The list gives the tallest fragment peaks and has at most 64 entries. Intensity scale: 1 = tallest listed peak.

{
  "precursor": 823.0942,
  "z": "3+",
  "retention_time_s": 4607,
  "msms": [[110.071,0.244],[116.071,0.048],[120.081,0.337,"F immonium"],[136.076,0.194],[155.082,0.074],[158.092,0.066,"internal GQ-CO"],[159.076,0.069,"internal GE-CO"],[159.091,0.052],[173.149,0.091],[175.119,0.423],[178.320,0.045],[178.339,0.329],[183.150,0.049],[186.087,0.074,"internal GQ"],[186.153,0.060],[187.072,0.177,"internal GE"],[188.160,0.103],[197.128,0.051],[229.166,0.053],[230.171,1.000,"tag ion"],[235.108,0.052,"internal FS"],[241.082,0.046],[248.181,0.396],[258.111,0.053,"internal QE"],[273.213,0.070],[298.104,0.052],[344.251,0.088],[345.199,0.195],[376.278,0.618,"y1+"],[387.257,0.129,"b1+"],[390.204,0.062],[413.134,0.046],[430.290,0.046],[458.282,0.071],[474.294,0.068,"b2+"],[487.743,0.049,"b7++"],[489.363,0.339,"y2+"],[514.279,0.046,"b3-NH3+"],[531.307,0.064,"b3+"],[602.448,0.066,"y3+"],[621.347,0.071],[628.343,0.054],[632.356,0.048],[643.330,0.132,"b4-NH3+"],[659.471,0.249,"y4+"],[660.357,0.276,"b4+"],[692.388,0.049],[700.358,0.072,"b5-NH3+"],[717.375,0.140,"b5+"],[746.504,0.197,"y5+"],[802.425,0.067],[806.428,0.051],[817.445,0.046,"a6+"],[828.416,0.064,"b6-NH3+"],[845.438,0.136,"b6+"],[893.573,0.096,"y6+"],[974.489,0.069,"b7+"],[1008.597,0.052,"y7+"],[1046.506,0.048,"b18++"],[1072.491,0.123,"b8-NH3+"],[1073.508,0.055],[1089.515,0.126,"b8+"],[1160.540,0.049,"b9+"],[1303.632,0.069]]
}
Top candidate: (tmt)-R(cit)SGEGQEDAGELDFSGLLK(tmt)
Estimated probability: 90%
Modified residues: a TMT 6/10/11-plex tag on the N-terminus, citrullination on R1 and a TMT 6/10/11-plex tag on K19
Formula: C100[13C]8H173N25[15N]2O38
Calculated mass: 2466.2644 Da
Mass error: -1.5 ppm
Share of listed intensity explained: 60%
Cleavages seen: 16 of 18
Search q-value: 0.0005
Protein: Myosin-binding protein C, slow-type (MYBPC1, Q00872)
Residues: 177-195
Taxon: Homo sapiens
Measured neutral mass: 2466.261 Da

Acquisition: Sampled organism(s): Homo sapiens. The sample: material: lower extremity artery. The sample was digested using trypsin. Acquisition details: instrument TripleTOF 5600, fragmentation HCD.